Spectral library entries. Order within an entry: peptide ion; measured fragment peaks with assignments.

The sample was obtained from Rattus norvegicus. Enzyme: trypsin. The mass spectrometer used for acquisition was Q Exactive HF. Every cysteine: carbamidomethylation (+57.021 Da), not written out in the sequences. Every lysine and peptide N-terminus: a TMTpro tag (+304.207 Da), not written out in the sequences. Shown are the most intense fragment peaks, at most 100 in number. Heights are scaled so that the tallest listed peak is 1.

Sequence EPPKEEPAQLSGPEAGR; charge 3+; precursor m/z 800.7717
110.071(0.01)
138.055(0.01)
175.119(0.02) "y1"
230.170(0.05)
232.141(0.01) "y2"
232.177(0.01)
233.180(0.01)
288.203(0.02)
303.178(0.04) "y3"
305.214(0.03) "cleaved tag"
323.225(0.01)
406.262(0.04) "a1"
433.253(0.01)
434.257(0.22) "b1"
451.320(0.02)
529.272(0.02) "y5"
531.309(0.01) "b2"
586.294(0.03) "y6"
645.881(0.02)
673.326(0.06) "y7"
756.456(0.02) "int(PPKE)"
786.411(0.05) "y8"
885.500(0.05) "int(PPKEE)"
897.446(0.01) "y9-NH3"
904.541(0.01)
914.468(0.03) "y9"
985.506(0.02) "y10"
1060.665(0.01) "b4"
1082.560(0.24) "y11"
1085.073(0.03)
1086.576(0.01)
1157.613(0.01)
1160.621(0.02)
1163.630(0.02)
1181.649(0.02)
1186.600(0.01)
1189.707(0.03) "b5"
1211.602(0.07) "y12"
1312.655(0.01)
1318.750(0.11) "b6"
1340.645(0.05) "y13"
1439.705(0.01)
1442.719(0.03)
1444.853(0.05)
1486.840(0.03) "b8"
1582.951(0.01)
1599.973(0.12)
1614.900(0.04) "b9"
1662.843(0.01)
1664.881(0.01)
1711.876(0.01)
1714.882(0.01)
1727.984(0.03) "b10"
1734.881(0.01)
1737.886(0.02)
1772.946(0.03) "y14"
1788.897(0.02)
1792.916(0.01)
1805.914(0.12)
1810.931(0.24)
1815.017(0.02) "b11"
1869.998(0.09) "y15"
1872.037(0.02) "b12"
1949.032(0.04) "y16-H2O"
1967.052(0.77) "y16"
2078.036(0.01)
2078.081(0.01)
2080.029(0.03)
2085.048(0.02)
2089.061(0.03)
2091.060(0.02)
2096.095(0.02)
2098.135(0.01) "b14"
2221.147(0.04)
2226.164(0.06)
2239.164(0.25)
2243.177(0.51)
2269.165(0.02)
2273.172(0.02)
2381.282(0.05)
2399.297(1.00)
Posterior probability: 99%

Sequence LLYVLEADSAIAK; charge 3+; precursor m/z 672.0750
110.071(0.08)
119.049(0.02)
120.081(0.28)
136.076(0.95) "imm. Y"
159.092(0.06)
173.128(0.02)
175.119(0.03)
183.149(0.02)
215.139(0.03)
216.098(0.03)
226.082(0.06)
230.170(0.05)
233.180(0.02)
235.144(0.05)
243.134(0.04)
244.093(0.12)
256.093(0.02)
263.139(0.03)
278.113(0.09)
305.215(0.11) "cleaved tag"
322.241(0.12)
323.226(0.02)
348.256(0.06)
371.743(0.02)
388.288(0.03)
390.130(0.02)
397.261(0.04) "y5^2+"
407.156(0.05)
418.298(0.04) "b1"
419.258(0.02)
440.283(0.02)
441.246(0.02)
451.320(0.35) "y1"
489.337(0.03)
490.291(0.03) "y7^2+"
491.294(0.08)
497.253(0.02)
503.350(0.02)
518.324(0.03)
522.357(0.15) "y2"
532.342(0.04)
532.382(0.04)
548.373(0.07)
550.392(0.04)
562.350(0.03)
564.403(0.03)
579.379(0.04)
603.376(0.13)
604.378(0.31)
611.405(0.03)
635.441(0.06) "y3"
640.409(0.04)
645.425(0.05)
650.417(0.05)
652.399(0.03)
668.343(0.04)
679.411(0.06)
694.446(0.10) "b3"
739.381(0.08)
739.446(0.02)
742.480(0.03)
767.441(0.31)
792.506(0.02)
793.514(0.22) "b4"
806.360(0.03)
816.471(0.03)
878.463(0.02)
880.482(0.10)
881.484(0.19)
906.598(0.12) "b5"
961.524(0.04)
981.529(0.03)
982.531(0.06)
992.498(0.03)
1009.525(1.00)
1035.642(0.04) "b6"
1073.604(0.08)
1082.475(0.06)
1101.487(0.02)
1144.592(0.05)
1155.560(0.02)
1172.587(0.15)
1187.694(0.05)
1361.770(0.03) "b10-H2O"
1415.804(0.16)
1485.842(0.08)
1530.868(0.16)
1600.936(0.02)
1629.939(0.05)
1729.004(0.03)
1730.017(0.05)
1813.047(0.13)
1831.056(0.07)
1884.085(0.07)
1902.092(0.08)
1933.888(0.05)
1973.131(0.07)
2046.972(0.05)
2056.169(0.05)
2259.082(0.03)
Posterior probability: 99%